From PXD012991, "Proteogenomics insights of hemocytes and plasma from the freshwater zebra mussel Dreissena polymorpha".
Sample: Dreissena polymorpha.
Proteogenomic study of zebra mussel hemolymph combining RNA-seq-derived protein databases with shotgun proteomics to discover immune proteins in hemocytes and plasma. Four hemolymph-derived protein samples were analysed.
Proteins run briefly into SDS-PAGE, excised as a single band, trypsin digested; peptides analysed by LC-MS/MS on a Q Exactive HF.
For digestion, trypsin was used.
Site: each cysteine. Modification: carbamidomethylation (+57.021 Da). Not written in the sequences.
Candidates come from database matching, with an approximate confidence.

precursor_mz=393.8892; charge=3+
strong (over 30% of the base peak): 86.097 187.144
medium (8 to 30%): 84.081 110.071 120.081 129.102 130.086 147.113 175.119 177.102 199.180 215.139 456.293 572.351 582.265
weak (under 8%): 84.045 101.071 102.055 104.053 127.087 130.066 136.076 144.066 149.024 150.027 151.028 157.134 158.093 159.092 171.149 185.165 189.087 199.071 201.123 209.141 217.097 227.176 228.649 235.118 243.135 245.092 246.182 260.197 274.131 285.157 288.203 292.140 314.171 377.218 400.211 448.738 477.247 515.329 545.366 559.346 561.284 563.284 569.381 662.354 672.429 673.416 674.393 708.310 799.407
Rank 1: LIGPHVADMVK (0.99)
Mods: none
Chemical formula: C53H90N14O14S
Precursor mass error: -2.0 ppm
Matched intensity: 46%
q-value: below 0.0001
Measured neutral mass: 1178.646 Da
Order not fixed by the main ion series: A7-D8
Ion assignments: imm. K-NH3 (84.081), imm. L/I (86.097), imm. M (104.053), imm. H (110.071), y1-H2O (129.102), y1-NH3 (130.086), y1 (147.113), a2 (199.180), b2 (227.176), y2 (246.182), internal GPH (292.140), y3 (377.218), y7 2+ (400.211), y8 2+ (448.738), y9 2+ (477.247), y5 (563.284), y6 (662.354), y7 (799.407)